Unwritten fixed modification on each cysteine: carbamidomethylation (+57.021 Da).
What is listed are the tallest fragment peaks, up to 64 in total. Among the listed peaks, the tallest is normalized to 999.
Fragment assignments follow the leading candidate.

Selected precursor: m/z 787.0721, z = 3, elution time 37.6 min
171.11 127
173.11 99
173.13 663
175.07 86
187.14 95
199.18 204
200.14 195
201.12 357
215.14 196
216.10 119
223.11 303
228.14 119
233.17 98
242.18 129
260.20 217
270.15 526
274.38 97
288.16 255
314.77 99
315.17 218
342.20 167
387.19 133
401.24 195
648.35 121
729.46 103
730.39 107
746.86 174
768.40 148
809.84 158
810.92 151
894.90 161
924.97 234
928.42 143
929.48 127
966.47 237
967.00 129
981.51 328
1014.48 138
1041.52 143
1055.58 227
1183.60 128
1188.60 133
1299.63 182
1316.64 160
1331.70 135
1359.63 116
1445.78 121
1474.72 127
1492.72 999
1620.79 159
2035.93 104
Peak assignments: 260.20 = y2 +IK, 768.40 = y6, 928.42 = y7 +C, 1041.52 = y8 +I, 1188.60 = y9 +F, 1316.64 = y10 +Q, 966.47 = y16^2, 201.12 = b2 +SL, 315.17 = b3 +N, 242.18 = y2-H2O, 1299.63 = y10-NH3, 173.13 = a2
Peptide matches: {"SLNISGPFNIQFICHQNEIK": "90%"}
Modified residues: only the fixed ones | Matched intensity: 28% | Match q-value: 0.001 | Precursor neutral mass: 2358.194 Da | Residues the ladder does not order: S1-L2, S5-I10, H15-E18, I19-K20

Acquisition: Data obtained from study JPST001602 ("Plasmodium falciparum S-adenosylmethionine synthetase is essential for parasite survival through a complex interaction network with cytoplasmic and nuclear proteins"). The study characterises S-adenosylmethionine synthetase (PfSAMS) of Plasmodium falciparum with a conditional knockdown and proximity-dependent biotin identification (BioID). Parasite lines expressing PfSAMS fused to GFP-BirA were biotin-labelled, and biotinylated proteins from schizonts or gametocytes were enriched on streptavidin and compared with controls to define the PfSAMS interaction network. Conditions of this sample: organism: Plasmodium falciparum; strain: NF54; extract: streptavidin pull-down of biotinylated proteins; method: nanoLC-MS/MS Orbitrap Exploris 480 DDA positive mode. Protein digestion was performed with trypsin. Fragmentation: HCD.